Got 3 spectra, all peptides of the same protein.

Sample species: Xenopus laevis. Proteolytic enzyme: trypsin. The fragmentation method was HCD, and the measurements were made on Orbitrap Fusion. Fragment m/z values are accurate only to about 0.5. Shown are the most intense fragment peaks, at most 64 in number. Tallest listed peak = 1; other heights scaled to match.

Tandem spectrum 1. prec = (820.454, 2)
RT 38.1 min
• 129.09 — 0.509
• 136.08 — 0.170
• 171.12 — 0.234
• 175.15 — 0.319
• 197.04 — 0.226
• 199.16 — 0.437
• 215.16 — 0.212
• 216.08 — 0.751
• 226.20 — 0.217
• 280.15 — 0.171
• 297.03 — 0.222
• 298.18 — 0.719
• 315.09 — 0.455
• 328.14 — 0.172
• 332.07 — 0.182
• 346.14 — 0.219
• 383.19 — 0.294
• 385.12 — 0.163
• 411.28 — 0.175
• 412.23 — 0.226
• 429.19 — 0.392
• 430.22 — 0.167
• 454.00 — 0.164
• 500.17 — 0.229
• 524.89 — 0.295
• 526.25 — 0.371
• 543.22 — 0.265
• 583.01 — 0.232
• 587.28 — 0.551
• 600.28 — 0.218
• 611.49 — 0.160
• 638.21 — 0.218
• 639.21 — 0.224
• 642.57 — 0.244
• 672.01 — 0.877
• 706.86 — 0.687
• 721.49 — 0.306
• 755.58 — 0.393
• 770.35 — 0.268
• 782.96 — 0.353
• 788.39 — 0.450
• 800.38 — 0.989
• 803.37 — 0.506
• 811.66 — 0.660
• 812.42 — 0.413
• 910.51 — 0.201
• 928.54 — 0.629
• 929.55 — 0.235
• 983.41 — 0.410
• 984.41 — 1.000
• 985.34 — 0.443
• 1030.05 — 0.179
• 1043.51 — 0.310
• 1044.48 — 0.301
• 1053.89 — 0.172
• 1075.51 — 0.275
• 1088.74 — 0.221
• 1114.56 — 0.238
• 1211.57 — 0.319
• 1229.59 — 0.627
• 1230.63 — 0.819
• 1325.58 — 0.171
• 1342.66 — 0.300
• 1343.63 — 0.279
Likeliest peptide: TPVIDADKPISSQLR
Assignment confidence: 0.99
Assignments: 175.15 (y1); 800.38 (y7); 928.54 (y8); 1043.51 (y9); 1114.56 (y10); 1229.59 (y11); 1342.66 (y12); 672.01 (y12^2); 721.49 (y13^2); 199.16 (b2); 298.18 (b3); 411.28 (b4); 526.25 (b5); 910.51 (y8-H2O); 280.15 (b3-H2O); 171.12 (a2); 383.19 (a4); 811.66 (prec-H2O^2); 929.55 (y8+i); 1343.63 (y12+i)

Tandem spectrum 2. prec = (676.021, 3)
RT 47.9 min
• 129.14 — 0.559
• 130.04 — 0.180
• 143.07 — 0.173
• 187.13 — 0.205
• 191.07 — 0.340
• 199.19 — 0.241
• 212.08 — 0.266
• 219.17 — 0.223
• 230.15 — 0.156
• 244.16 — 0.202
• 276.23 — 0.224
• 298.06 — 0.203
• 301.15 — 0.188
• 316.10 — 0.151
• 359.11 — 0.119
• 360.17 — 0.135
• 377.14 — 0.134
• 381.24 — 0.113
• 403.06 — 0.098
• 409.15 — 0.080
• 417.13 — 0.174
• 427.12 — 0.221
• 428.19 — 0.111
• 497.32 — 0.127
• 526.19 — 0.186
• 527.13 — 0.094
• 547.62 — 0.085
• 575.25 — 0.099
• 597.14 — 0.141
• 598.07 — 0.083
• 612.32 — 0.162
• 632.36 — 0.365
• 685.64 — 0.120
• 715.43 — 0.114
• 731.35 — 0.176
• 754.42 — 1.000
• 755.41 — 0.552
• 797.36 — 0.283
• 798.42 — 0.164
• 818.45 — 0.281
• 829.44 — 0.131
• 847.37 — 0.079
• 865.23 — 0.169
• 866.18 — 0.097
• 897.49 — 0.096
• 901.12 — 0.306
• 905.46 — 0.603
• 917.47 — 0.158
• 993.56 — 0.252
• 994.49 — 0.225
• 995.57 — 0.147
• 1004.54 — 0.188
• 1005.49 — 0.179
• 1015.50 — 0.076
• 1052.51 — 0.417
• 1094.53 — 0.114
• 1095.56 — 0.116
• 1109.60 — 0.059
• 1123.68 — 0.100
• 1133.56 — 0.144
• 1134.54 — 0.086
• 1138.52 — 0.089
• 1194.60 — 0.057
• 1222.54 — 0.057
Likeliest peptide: EGEEVIFKTPVSITDHPK
Assignment confidence: 0.99
Assignments: 244.16 (y2); 381.24 (y3); 191.07 (y3^2); 597.14 (y5); 797.36 (y7); 993.56 (y9); 497.32 (y9^2); 1094.53 (y10); 1222.54 (y11); 612.32 (y11^2); 685.64 (y12^2); 187.13 (b2); 316.10 (b3); 715.43 (b13^2); 129.14 (y1-H2O); 298.06 (b3-H2O); 427.12 (b4-H2O); 526.19 (b5-H2O); 1015.50 (b9-H2O); 417.13 (a4); 798.42 (y7+i)

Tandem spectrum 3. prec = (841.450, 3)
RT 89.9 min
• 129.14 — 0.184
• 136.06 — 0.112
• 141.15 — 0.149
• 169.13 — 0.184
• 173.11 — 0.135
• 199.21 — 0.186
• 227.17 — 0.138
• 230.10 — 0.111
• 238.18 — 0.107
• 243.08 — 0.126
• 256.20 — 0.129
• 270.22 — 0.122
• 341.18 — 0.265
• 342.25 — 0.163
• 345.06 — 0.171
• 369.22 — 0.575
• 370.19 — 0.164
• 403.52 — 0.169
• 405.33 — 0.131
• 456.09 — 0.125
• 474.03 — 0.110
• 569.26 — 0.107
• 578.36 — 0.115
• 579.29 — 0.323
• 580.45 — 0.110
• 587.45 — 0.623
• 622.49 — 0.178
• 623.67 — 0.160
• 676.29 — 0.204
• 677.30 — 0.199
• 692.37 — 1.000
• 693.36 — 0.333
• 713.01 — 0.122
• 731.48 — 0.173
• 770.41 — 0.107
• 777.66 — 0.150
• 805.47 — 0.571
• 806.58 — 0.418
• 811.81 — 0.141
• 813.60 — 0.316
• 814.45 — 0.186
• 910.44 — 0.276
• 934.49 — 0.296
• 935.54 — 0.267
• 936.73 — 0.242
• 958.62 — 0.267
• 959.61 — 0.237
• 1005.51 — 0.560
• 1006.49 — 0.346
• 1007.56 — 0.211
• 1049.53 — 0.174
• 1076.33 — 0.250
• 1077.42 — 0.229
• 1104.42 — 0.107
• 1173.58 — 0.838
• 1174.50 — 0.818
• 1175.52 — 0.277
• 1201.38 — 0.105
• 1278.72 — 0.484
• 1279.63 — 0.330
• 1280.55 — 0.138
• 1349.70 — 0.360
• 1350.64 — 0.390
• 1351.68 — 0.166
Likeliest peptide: RLVPLLLEDGGDAPASLESALEEK
Assignment confidence: 0.99
Assignments: 405.33 (y3); 676.29 (y6); 1005.51 (y9); 1076.33 (y10); 1173.58 (y11); 587.45 (y11^2); 270.22 (b2); 369.22 (b3); 579.29 (b5); 692.37 (b6); 934.49 (b8); 1049.53 (b9); 1278.72 (b12); 1349.70 (b13); 958.62 (b19-H2O^2); 341.18 (a3); 129.14 (a1 or y1-H2O); 403.52 (b7^2 or y7^2); 805.47 (y7 or b7); 370.19 (b3+i); 580.45 (b5+i); 693.36 (b6+i); 1006.49 (y9+i); 1279.63 (b12+i)

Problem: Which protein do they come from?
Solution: Cytoplasmic dynein 1 heavy chain 1 (dync1h1.L, A0A1L8F9X9).